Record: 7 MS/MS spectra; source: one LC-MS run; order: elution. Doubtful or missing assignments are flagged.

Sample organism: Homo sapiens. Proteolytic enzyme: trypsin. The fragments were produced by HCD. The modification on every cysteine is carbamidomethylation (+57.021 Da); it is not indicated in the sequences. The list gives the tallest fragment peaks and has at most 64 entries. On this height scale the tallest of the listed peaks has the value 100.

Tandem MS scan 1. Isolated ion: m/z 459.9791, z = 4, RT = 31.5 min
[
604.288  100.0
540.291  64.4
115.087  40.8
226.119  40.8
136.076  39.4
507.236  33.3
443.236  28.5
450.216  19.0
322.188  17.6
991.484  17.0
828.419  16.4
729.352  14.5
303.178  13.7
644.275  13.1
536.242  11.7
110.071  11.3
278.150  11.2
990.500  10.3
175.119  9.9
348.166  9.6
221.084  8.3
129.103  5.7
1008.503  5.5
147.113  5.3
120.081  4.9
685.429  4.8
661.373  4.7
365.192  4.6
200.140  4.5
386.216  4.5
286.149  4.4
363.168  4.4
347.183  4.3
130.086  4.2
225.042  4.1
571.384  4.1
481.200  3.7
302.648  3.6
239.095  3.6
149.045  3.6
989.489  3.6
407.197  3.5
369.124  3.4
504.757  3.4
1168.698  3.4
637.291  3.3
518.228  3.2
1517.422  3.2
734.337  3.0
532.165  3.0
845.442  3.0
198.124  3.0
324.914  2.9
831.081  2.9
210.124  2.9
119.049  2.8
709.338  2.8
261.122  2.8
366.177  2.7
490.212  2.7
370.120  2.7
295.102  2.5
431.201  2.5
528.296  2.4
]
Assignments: 175.119 -> y1 +R; 303.178 -> y2 +Q; 450.216 -> y3 +M[Oxidation]; 507.236 -> y4 +G; 604.288 -> y5 +P; 302.648 -> y5 2+; 365.192 -> b3 +QVH; 845.442 -> b7; 1008.503 -> b8 +Y; 504.757 -> b8 2+; 286.149 -> y2-NH3; 386.216 -> y3-CH4SO; 443.236 -> y4-CH4SO; 490.212 -> y4-NH3; 540.291 -> y5-CH4SO; 210.124 -> b2-H2O; 347.183 -> b3-H2O; 348.166 -> b3-NH3; 729.352 -> b6-NH3; 828.419 -> b7-NH3; 990.500 -> b8-H2O; 991.484 -> b8-NH3; 200.140 -> a2; 198.124 -> internal-PQ-CO; 226.119 -> internal-PQ; 261.122 -> internal-YP; 110.071 -> H immonium; 120.081 -> F immonium; 136.076 -> Y immonium
Top hit: QVHPFHVYPQPGM[Oxidation]QR - 99%

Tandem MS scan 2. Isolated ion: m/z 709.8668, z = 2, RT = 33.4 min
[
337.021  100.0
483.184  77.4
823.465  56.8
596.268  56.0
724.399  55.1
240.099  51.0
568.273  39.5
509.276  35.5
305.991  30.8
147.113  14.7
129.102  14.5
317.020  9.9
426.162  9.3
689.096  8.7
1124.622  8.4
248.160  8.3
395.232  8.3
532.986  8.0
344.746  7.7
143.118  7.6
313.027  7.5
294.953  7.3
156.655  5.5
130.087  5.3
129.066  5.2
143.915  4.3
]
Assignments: 147.113 -> y1 +K; 248.160 -> y2 +T; 395.232 -> y3 +F; 509.276 -> y4 +N; 724.399 -> y6 +SK; 823.465 -> y7 +V; 240.099 -> b2 +[Gln->pyro-Glu]-QQ; 426.162 -> b4 +EG; 483.184 -> b5 +G; 596.268 -> b6 +I; 129.102 -> y1-H2O; 130.087 -> y1-NH3; 568.273 -> a6
Top hit: [Gln->pyro-Glu]-QQEGGIVSKNFTK - 99%

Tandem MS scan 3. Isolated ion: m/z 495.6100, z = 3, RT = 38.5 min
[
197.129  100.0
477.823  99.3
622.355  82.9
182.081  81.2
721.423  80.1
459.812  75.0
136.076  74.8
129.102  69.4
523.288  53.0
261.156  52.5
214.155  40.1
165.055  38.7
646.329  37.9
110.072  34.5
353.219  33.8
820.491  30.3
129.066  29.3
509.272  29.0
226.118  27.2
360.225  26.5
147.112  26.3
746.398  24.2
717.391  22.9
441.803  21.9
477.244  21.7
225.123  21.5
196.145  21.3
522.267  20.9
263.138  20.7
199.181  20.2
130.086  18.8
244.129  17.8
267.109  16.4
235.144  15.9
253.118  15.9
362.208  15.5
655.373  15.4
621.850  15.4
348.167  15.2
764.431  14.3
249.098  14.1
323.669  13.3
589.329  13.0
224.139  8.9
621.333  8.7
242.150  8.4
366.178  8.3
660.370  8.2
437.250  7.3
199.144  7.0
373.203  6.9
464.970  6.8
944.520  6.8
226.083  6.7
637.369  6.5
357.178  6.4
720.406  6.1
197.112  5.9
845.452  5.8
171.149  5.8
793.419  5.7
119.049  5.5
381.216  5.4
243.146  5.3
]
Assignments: 147.112 -> y1 +K; 261.156 -> y2 +N; 360.225 -> y3 +V; 523.288 -> y4 +Y; 622.355 -> y5 +V; 721.423 -> y6 +V; 820.491 -> y7 +V; 621.850 -> y11 2+; 242.150 -> b2 +QI; 129.102 -> y1-H2O; 130.086 -> y1-NH3; 243.146 -> y2-H2O; 244.129 -> y2-NH3; 224.139 -> b2-H2O; 225.123 -> b2-NH3; 381.216 -> b4-NH3; 509.272 -> b5-H2O; 646.329 -> b6-H2O; 323.669 -> b6-H2O 2+; 373.203 -> b7-H2O 2+; 845.452 -> b8-NH3; 944.520 -> b9-NH3; 214.155 -> a2; 171.149 -> internal-VV-CO; 199.144 -> internal-VV; 235.144 -> internal-VY-CO; 249.098 -> internal-EH-H2O; 263.138 -> internal-VY; 267.109 -> internal-EH; 348.167 -> internal-VEH-H2O; 362.208 -> internal-VVY; 366.178 -> internal-VEH; 110.072 -> H immonium; 136.076 -> Y immonium
Top hit: QIGVEHVVVYVNK at M+1 - 90%

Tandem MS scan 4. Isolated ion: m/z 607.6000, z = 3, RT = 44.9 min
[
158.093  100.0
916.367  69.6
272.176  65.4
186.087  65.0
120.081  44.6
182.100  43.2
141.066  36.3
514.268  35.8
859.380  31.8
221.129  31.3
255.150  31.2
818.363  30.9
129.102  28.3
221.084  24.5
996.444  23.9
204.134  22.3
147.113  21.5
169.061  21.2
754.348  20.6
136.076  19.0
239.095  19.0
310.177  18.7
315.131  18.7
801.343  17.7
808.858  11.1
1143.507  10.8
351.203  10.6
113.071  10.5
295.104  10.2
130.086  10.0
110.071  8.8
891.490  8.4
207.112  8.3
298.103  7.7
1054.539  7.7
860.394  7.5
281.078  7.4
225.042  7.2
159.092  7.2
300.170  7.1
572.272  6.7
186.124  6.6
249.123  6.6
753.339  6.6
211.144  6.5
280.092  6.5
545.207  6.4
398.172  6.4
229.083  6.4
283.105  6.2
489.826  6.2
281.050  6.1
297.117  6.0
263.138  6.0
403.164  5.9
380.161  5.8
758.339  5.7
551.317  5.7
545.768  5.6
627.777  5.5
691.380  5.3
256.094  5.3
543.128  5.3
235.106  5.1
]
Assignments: 147.113 -> y1 +K; 204.134 -> y2 +G; 351.203 -> y3 +F; 514.268 -> y4 +Y; 758.339 -> y6 +ED; 859.380 -> y7 +T; 996.444 -> y8 +H; 1143.507 -> y9 +F; 753.339 -> y12 2+ +SFQ; 186.087 -> b2 +NA; 315.131 -> b3 +E; 129.102 -> y1-H2O; 130.086 -> y1-NH3; 186.124 -> y2-H2O; 249.123 -> y4-NH3 2+; 627.777 -> y10-NH3 2+; 808.858 -> y13-H2O 2+; 169.061 -> b2-NH3; 297.117 -> b3-H2O; 298.103 -> b3-NH3; 158.093 -> a2; 207.112 -> internal-SF-CO; 235.106 -> internal-SF; 110.071 -> H immonium; 120.081 -> F immonium; 136.076 -> Y immonium
Top hit: NAESFQFHTEDYFGK at M+1 - 85%

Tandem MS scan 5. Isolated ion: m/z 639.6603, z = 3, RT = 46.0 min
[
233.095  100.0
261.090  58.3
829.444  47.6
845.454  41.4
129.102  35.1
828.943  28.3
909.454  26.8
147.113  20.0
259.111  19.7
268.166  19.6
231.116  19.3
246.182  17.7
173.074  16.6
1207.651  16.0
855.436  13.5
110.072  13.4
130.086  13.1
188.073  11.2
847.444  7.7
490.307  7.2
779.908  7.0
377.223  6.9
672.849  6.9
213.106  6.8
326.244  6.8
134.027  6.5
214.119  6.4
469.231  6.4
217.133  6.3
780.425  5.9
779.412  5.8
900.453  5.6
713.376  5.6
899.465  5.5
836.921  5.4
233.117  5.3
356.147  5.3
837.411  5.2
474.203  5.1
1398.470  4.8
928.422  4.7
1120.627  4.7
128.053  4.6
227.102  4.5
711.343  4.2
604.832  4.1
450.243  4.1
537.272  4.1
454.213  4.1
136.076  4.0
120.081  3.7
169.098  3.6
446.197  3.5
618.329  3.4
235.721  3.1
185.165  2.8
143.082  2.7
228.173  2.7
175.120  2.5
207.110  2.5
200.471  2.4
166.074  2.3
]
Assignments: 147.113 -> y1 +K; 246.182 -> y2 +V; 377.223 -> y3 +M; 490.307 -> y4 +L; 845.454 -> y7 +PEE; 1120.627 -> y9 +FK; 1207.651 -> y10 +S; 672.849 -> y11 2+ +H; 779.908 -> y13 2+ +N[Deamidated]V; 829.444 -> y14 2+ +V; 909.454 -> y15 2+ +C; 474.203 -> b4; 129.102 -> y1-H2O; 130.086 -> y1-NH3; 228.173 -> y2-H2O; 713.376 -> y12-H2O 2+; 900.453 -> y15-H2O 2+; 356.147 -> internal-PEE; 469.231 -> internal-PEEL; 110.072 -> H immonium; 120.081 -> F immonium
Top hit: VCVN[Deamidated]VHSFKPEELMVK - 99%

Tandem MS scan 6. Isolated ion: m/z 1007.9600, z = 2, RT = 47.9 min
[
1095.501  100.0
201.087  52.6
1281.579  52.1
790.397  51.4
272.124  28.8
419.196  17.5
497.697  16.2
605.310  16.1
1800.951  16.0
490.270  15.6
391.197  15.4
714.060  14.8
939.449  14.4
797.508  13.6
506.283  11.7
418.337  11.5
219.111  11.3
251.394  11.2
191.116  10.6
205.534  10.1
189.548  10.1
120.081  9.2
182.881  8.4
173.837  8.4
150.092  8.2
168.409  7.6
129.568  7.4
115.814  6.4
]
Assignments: 605.310 -> y5; 790.397 -> y7 +GQ; 1095.501 -> y10 +SSM; 1281.579 -> y11 +W; 201.087 -> b2 +AE; 272.124 -> b3 +A; 419.196 -> b4 +F; 391.197 -> a4; 219.111 -> internal-AF; 120.081 -> F immonium
Top hit: AEAFVN[Deamidated]TWSSMGQETVEK - 50% / AEAFVNTWSSMGQETVEK at M+1 - 40%
Either deamidation, or the instrument picked a heavier isotope.

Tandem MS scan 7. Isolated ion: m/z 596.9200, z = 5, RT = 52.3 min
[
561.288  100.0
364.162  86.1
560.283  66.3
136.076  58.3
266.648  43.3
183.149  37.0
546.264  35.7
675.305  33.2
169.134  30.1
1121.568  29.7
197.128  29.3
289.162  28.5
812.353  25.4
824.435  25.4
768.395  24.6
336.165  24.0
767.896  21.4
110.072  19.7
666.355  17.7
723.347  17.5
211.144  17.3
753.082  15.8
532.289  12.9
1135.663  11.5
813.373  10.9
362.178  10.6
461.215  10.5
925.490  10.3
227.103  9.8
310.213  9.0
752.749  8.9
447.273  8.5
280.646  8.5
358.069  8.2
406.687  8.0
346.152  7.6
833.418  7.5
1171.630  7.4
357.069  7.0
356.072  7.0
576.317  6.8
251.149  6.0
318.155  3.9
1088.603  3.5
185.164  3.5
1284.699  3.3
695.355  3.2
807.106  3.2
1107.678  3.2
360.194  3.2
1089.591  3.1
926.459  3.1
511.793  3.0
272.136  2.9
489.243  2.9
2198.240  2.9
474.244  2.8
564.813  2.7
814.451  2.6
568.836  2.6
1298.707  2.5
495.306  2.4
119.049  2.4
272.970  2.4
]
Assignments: 289.162 -> y2 +NR; 489.243 -> y4 +AE; 546.264 -> y5 +G; 675.305 -> y6 +E; 406.687 -> y7 2+ +H; 1121.568 -> y10 +PVL; 561.288 -> y10 2+; 666.355 -> y12 2+ +PI; 752.749 -> y20 3+; 807.106 -> y21 3+ +Y; 272.136 -> y2-NH3; 824.435 -> y15-NH3 2+; 310.213 -> internal-IPV; 360.194 -> internal-PVY; 447.273 -> internal-PVLH; 474.244 -> internal-RPGY; 495.306 -> internal-PQLR; 576.317 -> internal-PVLHE; 110.072 -> H immonium; 136.076 -> Y immonium; 753.082 -> y20 3+ isotope
Top hit: [Acetyl]-EGHPVYPQLRPGYIPIPVLHEGAENR - 90%